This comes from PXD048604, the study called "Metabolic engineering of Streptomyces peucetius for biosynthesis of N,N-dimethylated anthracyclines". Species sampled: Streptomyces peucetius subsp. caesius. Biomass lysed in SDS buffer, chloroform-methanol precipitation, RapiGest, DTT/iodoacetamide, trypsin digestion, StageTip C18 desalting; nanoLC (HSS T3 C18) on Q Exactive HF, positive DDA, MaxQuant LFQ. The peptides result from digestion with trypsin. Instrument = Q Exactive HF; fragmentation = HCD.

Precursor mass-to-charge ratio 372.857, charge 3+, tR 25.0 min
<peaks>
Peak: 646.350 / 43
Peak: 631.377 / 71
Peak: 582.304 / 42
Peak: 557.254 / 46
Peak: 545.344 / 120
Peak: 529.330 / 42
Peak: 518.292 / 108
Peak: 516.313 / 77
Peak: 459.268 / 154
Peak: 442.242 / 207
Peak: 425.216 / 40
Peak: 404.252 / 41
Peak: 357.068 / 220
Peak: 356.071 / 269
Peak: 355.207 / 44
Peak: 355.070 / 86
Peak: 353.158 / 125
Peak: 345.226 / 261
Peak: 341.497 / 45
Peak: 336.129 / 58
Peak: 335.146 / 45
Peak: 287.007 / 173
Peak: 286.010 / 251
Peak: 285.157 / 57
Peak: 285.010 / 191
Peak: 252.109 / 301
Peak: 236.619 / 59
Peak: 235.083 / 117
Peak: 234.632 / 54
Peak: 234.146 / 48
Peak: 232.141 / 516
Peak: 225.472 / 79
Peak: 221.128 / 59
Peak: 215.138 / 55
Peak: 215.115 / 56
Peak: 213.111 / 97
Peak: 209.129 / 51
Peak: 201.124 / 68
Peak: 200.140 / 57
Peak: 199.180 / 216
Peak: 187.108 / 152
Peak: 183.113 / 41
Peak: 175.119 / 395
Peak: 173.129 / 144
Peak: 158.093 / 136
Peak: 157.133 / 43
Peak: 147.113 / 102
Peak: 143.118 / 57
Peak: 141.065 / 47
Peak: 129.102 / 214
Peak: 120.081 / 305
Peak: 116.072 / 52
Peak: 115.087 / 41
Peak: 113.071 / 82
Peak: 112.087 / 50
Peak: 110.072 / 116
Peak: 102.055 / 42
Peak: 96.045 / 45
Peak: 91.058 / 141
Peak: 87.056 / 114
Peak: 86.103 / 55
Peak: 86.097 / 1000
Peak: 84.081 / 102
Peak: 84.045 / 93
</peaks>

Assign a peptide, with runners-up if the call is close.
NHTFGTNLGR
Probability: 99%

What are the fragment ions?
imm(L/I) (86.097), a1 (87.056), imm(H) (110.072), imm(R-NH3) (112.087), imm(F) (120.081), y1-NH3 (158.093), y1 (175.119), y2-NH3 (215.115), y2 (232.141), b2-NH3 (235.083), b2 (252.109), int. NLG (285.157), b3-H2O (335.146), b3-NH3 (336.129), y3 (345.226), b3 (353.158), y4-NH3 (442.242), y4 (459.268)

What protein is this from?
Glycerol-3-phosphate dehydrogenase [NAD(P)+] (gpsA, A0ABY6IG04), residues 259 to 268.

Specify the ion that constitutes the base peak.
Peak at m/z 86.097, assigned imm(L/I): the immonium ion of leucine or isoleucine.

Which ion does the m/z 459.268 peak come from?
m/z 459.268 is labelled y4, which refers to the last 4 residues (NLGR), charge 1+.